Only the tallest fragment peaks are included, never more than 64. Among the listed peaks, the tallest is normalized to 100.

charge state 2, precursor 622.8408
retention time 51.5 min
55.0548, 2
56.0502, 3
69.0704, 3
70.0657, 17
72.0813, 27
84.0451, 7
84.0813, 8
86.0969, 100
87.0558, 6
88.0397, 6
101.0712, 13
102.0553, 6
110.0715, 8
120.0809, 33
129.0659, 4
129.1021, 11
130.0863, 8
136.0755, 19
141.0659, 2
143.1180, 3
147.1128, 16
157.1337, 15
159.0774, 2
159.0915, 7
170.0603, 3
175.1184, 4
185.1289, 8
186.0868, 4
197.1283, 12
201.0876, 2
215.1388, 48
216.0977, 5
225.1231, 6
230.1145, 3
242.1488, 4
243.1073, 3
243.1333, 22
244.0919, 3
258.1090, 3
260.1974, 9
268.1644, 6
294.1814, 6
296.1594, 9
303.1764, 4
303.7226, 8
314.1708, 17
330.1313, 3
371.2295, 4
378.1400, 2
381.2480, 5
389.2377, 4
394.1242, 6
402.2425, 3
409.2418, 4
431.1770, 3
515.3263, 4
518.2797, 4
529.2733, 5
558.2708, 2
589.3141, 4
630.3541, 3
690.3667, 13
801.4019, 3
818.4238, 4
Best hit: ELAIQTAEELK, probability 0.99
PTMs: none; Molecular formula: C54H93N13O20; Theoretical neutral mass: 1243.6660 Da; Intensity explained: 60%; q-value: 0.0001; Order taken from the database: E1-L2
Annotated peaks: 147.11: y1, 260.20: y2, 389.24: y3, 518.28: y4, 589.31: y5, 690.37: y6, 818.42: y7, 243.13: b2, 314.17: b3, 129.10: y1-18, 130.09: y1-17, 371.23: y3-18, 801.40: y7-17, 225.12: b2-18, 296.16: b3-18, 409.24: b4-18, 102.06: a1, 215.14: a2, 157.13: internal LA-28, 185.13: internal LA, 201.09: internal AE, 230.11: internal QT, 242.15: internal IQ, 330.13: internal AEE, 431.18: internal TAEE, 84.05: Imm-E-18, 84.08: Imm-K-17, 86.10: Imm-L/I, 101.07: Imm-Q

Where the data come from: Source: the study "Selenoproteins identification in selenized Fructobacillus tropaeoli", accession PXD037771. Biological source: Fructobacillus tropaeoli. Experimental condition: strain: CRL 2034; material: cell-free extract; medium: MRSf; time: 24 h growth; extract: size-exclusion chromatography selenium peak fraction, trypsin digest. The protein sample was treated with trypsin for digestion. Spectra were recorded on Q Exactive HF using HCD fragmentation.